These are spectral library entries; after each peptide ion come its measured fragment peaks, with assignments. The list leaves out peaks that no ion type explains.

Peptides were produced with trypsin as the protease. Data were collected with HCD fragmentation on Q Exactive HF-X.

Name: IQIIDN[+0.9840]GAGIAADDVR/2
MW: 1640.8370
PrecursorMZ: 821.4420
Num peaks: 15
175.121 151 y1
214.158 128 a2
225.126 120 b2-NH3
242.153 999 b2
274.191 237 y2
355.239 415 b3
575.289 65 y5
646.325 152 y6
816.433 131 y8
887.471 68 y9
944.493 212 y10
1059.520 246 y11
1174.549 357 y12
1287.634 237 y13
1400.725 176 y14
Estimated confidence: 0.99

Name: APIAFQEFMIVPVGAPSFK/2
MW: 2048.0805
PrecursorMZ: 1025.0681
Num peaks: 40
120.083 46 Imm-F
141.104 117 a2
169.099 243 b2
183.152 165 int PI-CO
211.147 133 int PI
264.174 47 b3-H2O
276.137 44 int FQ
282.185 375 b3
294.185 60 y2
325.190 104 int PVGA
325.228 85 a4
347.175 47 int AFQ
353.223 370 b4
405.181 58 int FQE
429.257 93 int PIAF
460.265 47 y4-H2O
472.299 159 a5
476.220 57 int AFQE
478.272 628 y4
500.293 159 b5
549.311 71 y5
557.316 73 int PIAFQ
606.333 229 y6
628.353 142 b6
686.357 58 int PIAFQE
757.398 136 b7
802.456 999 y8
901.529 313 y9
904.466 93 b8
1014.620 171 y10
1035.511 101 b9
1145.654 184 y11
1148.599 86 b10
1247.666 57 b11
1292.723 198 y12
1421.767 149 y13
1532.802 42 y14-NH3
1549.832 96 y14
1696.900 64 y15
1697.903 74 y15 iso1
Estimated confidence: 0.99